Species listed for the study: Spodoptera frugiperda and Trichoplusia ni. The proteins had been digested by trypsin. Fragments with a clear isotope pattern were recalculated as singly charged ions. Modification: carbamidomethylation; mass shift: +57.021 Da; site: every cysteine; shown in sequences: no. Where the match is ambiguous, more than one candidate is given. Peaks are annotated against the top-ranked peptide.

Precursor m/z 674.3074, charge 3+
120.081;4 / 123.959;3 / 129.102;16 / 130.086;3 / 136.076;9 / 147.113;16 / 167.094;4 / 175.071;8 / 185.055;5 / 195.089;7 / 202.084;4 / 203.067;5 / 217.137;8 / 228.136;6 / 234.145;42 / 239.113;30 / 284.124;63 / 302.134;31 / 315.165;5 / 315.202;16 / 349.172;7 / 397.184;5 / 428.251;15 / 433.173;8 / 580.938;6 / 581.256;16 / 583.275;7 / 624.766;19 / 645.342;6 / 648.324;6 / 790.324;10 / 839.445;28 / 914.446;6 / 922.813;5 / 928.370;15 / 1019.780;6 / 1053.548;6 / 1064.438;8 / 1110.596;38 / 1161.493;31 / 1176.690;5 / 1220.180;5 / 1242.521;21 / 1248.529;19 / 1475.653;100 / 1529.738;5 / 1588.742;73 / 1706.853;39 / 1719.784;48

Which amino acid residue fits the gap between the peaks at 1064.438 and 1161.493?
Taking the difference yields 97.055, in agreement with proline (P), residue mass 97.053.

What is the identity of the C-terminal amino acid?
Lysine [K].

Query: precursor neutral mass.
Taking the proton mass 1.00728 off the m/z and then multiplying by 3 gives 2019.900 Da.

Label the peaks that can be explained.
y(13) (1475.653) | y(14) (1588.742) | b(3)-H2O (284.124) | y(15) (1719.784) | y(2) (234.145) | b(3) (302.134) | y(9) (1161.493) | y(10)(2+) (624.766) | y(10) (1248.529) | y(9)(2+) (581.256) | y(1) (147.113) | y(1)-H2O (129.102) | y(6) (790.324) | immonium Y (136.076) | b(4) (433.173) | a(2) (175.071) | y(8) (1064.438) | y(3) (349.172) | int. LGG (228.136) | int. GGIS (315.165) | b(2)-H2O (185.055) | b(2) (203.067) | y(1)-NH3 (130.086)

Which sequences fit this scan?
DSVMLGGISPHHDYYDSK
Est. probability: 99%

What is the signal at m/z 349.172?
Ion y(3) is the peak at m/z 349.172: the last 3 residues (DSK), charge 1+.

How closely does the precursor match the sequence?
We calculate m/z 674.3072, so the error is +0.4 ppm.

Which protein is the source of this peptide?
Period circadian protein (LOC118261937, A0A9R0CTN6, Spodoptera frugiperda), residues 537 to 554; it is shared, with other genes numbering 3.

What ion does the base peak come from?
m/z 1475.653 corresponds to y(13), i.e. the last 13 residues (GGISPHHDYYDSK), charge 1+.